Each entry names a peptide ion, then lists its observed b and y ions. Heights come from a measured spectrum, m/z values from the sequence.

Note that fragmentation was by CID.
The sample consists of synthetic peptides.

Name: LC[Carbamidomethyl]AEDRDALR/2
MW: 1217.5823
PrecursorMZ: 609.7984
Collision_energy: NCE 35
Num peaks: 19
175.12 7 y1
274.12 9 b2
288.20 3 y2
315.69 58 y5²⁺
345.16 3 b3
359.24 79 y3
373.20 31 y6²⁺
437.72 3 y7²⁺
466.20 1 b8²⁺
473.24 12 y8²⁺
474.27 17 y4
553.26 12 y9²⁺
589.23 19 b5
630.37 19 y5
745.40 8 y6
860.36 100 b7
931.39 10 b8
945.47 2 y8
1044.48 36 b9

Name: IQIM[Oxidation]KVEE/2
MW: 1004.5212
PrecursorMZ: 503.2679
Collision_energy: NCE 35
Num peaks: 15
148.06 3 y1
242.15 46 b2
277.10 6 y2
355.23 8 b3
365.22 2 b6²⁺
376.17 2 y3
382.70 2 y6²⁺
429.74 26 b7²⁺
446.73 12 y7²⁺
630.36 2 b5
651.30 20 y5
729.43 29 b6
764.39 100 y6
858.48 29 b7
892.44 4 y7

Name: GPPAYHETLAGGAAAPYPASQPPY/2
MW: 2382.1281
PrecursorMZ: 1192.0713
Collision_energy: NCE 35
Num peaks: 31
376.19 38 y3
486.23 2 b5
752.34 2 b7
759.37 35 y7
853.38 3 b8
896.94 1 b19²⁺
922.43 3 y8
949.46 1 y19²⁺
966.47 11 b9
1004.48 16 b21²⁺
1019.48 64 y9
1037.51 20 b10
1053.01 12 b22²⁺
1090.52 31 y10
1094.53 6 b11
1101.53 3 b23²⁺
1151.55 6 b12
1161.56 9 y11
1163.56 1 y23²⁺
1222.59 18 b13
1232.59 2 y12
1289.62 3 y13
1293.62 39 b14
1346.64 13 y14
1364.66 100 b15
1417.67 6 y15
1461.71 3 b16
1530.76 1 y16
1624.78 39 b17
1792.87 6 b19
1879.90 4 b20

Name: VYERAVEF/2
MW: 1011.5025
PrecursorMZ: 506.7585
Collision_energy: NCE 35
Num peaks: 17
166.09 37 y1
263.14 17 b2
295.13 22 y2
359.70 8 b6²⁺
375.69 11 y6²⁺
392.18 5 b3
394.20 6 y3
424.22 53 b7²⁺
457.22 13 y7²⁺
465.23 2 y4
548.28 4 b4
619.32 10 b5
621.34 8 y5
718.39 100 b6
750.38 50 y6
847.43 92 b7
913.44 13 y7

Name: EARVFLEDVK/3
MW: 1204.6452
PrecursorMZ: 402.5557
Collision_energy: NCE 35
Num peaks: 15
147.11 4 y1
201.09 2 b2
228.63 3 b4²⁺
245.63 13 y4²⁺
246.18 27 y2
302.17 43 y5²⁺
357.19 1 b3
358.71 4 b6²⁺
361.21 15 y3
375.71 15 y6²⁺
480.74 11 b8²⁺
490.25 100 y4
503.29 2 y8²⁺
603.32 76 b5
750.40 3 y6

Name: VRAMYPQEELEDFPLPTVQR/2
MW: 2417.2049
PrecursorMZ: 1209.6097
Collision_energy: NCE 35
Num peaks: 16
600.35 4 y5
621.32 2 b5
810.48 6 y7
957.55 100 y8
958.47 31 b16²⁺
975.47 6 b8
1072.58 7 y9
1104.51 7 b9
1314.71 6 y11
1346.64 8 b11
1443.75 6 y12
1461.67 95 b12
1572.79 1 y13
1608.74 6 b13
1797.90 7 y15
1818.87 5 b15

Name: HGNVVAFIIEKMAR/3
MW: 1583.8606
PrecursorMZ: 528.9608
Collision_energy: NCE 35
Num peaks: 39
175.12 11 y1
189.10 2 y3²⁺
195.09 11 b2
246.16 8 y2
253.15 11 y4²⁺
254.14 8 b5²⁺
289.66 8 b6²⁺
309.13 15 b3
317.67 5 y5²⁺
363.19 17 b7²⁺
374.21 38 y6²⁺
377.20 44 y3
408.20 16 b4
419.73 19 b8²⁺
430.75 24 y7²⁺
476.27 8 b9²⁺
504.29 30 y8²⁺
505.29 77 y4
507.27 46 b5
539.81 6 y9²⁺
540.80 5 b10²⁺
578.30 72 b6
589.34 23 y10²⁺
604.84 4 b11²⁺
634.33 95 y5
638.88 12 y11²⁺
670.36 11 b12²⁺
695.90 41 y12²⁺
705.88 5 b13²⁺
724.41 82 y13²⁺
725.37 100 b7
747.42 92 y6
838.46 52 b8
860.50 21 y7
951.54 9 b9
1007.57 9 y8
1078.61 9 y9
1080.58 10 b10
1177.68 3 y10

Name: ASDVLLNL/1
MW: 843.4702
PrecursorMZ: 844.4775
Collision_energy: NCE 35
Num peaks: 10
274.10 1 b3
359.23 3 y3
373.17 5 b4
472.31 12 y4
486.26 39 b5
571.38 16 y5
599.34 100 b6
686.41 3 y6
713.38 59 b7
773.44 1 y7